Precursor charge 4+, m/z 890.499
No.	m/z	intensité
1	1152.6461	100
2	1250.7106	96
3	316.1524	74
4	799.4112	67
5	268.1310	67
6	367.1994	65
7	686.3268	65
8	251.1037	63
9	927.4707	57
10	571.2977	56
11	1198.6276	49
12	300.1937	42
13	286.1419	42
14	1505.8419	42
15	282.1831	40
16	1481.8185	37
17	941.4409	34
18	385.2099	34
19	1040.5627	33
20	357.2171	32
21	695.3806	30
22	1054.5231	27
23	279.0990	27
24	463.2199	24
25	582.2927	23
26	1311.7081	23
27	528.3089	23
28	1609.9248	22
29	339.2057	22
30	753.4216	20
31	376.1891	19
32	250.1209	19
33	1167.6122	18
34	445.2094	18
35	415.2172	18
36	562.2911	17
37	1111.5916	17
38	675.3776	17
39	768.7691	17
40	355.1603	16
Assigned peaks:
mz,ion
571.2977,y5
686.3268,y6 +D
799.4112,y7 +L
927.4707,y8 +Q
1040.5627,y9 +L
1111.5916,y10 +A
1198.6276,y11 +S
1311.7081,y12 +I
1481.8185,y14 +GL
1609.9248,y15 +K
1152.6461,y21^2
768.7691,y21^3
1250.7106,y23^2 +PV
300.1937,b3 +IVS
528.3089,b5 +LD
675.3776,b6 +F
282.1831,b3-H2O
268.1310,internal PTS-H2O
286.1419,internal PTS
316.1524,internal SLD
376.1891,internal LDF
385.2099,internal PTSV
463.2199,internal SLDF
582.2927,internal PQENL
695.3806,internal PQENLI
Assignment: IVSLDFPTSVPVPQENLIKGLISALQLDTSAHR
P(correct): 90%
Modified residues: none; Formula: C160H264N42O49; Share of listed intensity explained: 71%; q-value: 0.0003; Neutral mass: 3557.967 Da; Residues the ladder does not order: I1-S3, L4-D5, P7-V10, P11-V12, P13-I18, G20-L21, T29-R33

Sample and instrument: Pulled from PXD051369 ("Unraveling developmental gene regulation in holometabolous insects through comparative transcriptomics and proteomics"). Sample from Bombyx mori. Sample details: material: whole animal; time: egg, freshly laid (white); stage: egg. Digestion of the proteins employed trypsin. Tandem mass spectra were obtained on Orbitrap Exploris 480 by means of HCD fragmentation.